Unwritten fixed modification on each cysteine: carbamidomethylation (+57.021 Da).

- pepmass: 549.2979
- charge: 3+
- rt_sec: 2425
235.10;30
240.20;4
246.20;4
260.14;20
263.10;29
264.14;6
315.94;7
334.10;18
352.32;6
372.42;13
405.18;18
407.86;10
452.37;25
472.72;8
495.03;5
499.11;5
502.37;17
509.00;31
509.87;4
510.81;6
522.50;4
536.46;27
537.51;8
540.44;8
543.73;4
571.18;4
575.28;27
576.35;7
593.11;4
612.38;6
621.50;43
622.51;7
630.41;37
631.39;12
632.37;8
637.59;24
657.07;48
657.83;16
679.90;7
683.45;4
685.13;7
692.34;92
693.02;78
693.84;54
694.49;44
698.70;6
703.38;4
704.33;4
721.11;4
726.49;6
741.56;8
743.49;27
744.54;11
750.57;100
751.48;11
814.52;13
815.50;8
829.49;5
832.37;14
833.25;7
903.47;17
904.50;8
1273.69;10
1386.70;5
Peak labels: 235.10 a2; 260.14 y2; 263.10 b2; 334.10 b3; 352.32 b8++; 372.42 y6++; 405.18 b4; 407.86 y7++ or b9-H2O++; 452.37 b10++; 502.37 y4; 509.00 b11++; 536.46 y10++; 575.28 b6; 576.35 b6 isotope; 593.11 y11++; 621.50 y12++; 630.41 y5; 631.39 y5 isotope; 637.59 b13++; 657.07 y13++; 683.45 y14-H2O++; 692.34 y14++; 703.38 b8; 726.49 y6-NH3; 741.56 b15-H2O++; 743.49 y6; 744.54 y6 isotope; 750.57 b15++; 814.52 y7; 815.50 y7 isotope; 832.37 b9; 833.25 b9 isotope; 903.47 b10; 904.50 b10 isotope; 1273.69 b13; 1386.70 b14
First choice: DFAAGIGAEAIQELLK (99%)
Modifications: none; Molecular formula: C74H120N18O24; Intensity explained: 70%; Protein: DNA-directed RNA polymerase subunit beta' (rpoC, A0ABT5US91); Taxon: Eubacterium limosum; Observed mass: 1644.872 Da; Order not fixed by the main ion series: D1-F2, G7-A8

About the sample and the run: Sampled organism(s): Eubacterium limosum. Anaerobic cultures harvested at OD600 0.45; cryogrinding, RIPA and urea/thiourea lysis, TCA precipitation, trypsin digestion; 2D LC (high-pH C18, 8 fractions, then low-pH C18) on Orbitrap Fusion with CID/ETD ion-trap MS2. Sample details: strain: ATCC 8486; material: cells; medium: defined medium with 50 mM proline betaine; treatment: growth substrate proline betaine. Proteins were subjected to digestion with trypsin. Instrument | Orbitrap Fusion. Fragments were measured at unit resolution, so match them within 0.5 m/z.